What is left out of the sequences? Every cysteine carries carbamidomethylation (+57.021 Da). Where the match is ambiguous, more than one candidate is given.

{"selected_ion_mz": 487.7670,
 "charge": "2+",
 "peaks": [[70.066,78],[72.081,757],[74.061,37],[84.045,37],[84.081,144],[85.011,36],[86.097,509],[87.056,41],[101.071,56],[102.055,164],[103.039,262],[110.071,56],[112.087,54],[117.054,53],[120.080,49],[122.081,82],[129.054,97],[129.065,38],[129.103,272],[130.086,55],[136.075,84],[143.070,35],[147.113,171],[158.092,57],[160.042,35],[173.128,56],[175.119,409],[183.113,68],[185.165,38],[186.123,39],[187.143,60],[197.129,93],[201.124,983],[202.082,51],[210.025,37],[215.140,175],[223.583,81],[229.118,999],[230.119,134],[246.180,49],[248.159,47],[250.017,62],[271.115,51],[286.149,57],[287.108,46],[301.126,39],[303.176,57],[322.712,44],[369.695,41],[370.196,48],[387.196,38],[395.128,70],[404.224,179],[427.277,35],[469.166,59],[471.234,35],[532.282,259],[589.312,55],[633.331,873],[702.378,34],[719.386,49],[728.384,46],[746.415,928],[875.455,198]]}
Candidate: VEITQTQR
Confidence: 0.99
Modified residues: none; Chemical formula: C40H71N13O15; Mass error: +0.2 ppm; Source protein: ADP-ribosylation factor guanine nucleotide-exchange factor SEC7 (SEC7, P11075); Species: Saccharomyces cerevisiae; Order taken from the database: none
Peak labels: {"y1": 175.119, "y2": 303.176, "y3": 404.224, "y4": 532.282, "y5": 633.331, "y6": 746.415, "y7": 875.455, "b2": 229.118, "y1-NH3": 158.092, "y2-NH3": 286.149, "y3-NH3": 387.196, "a2": 201.124, "int. IT-CO": 187.143, "int. IT-H2O": 197.129, "int. IT": 215.140, "imm V": 72.081, "imm T": 74.061, "imm E-H2O": 84.045, "imm L/I": 86.097, "imm Q": 101.071, "imm E": 102.055, "imm R-NH3": 112.087}

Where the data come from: Species listed for the study: Chlamydomonas reinhardtii and Saccharomyces cerevisiae. Sample conditions: material: cell lysate; medium: full medium with 2% glucose; extract: GFP-Trap co-immunoprecipitation, on-bead tryptic digest. Enzymatic digestion was performed using trypsin. For these measurements the instrument was Q Exactive HF. The peak lists were processed by MaxQuant, which moves fragments of known charge to their 1+ m/z.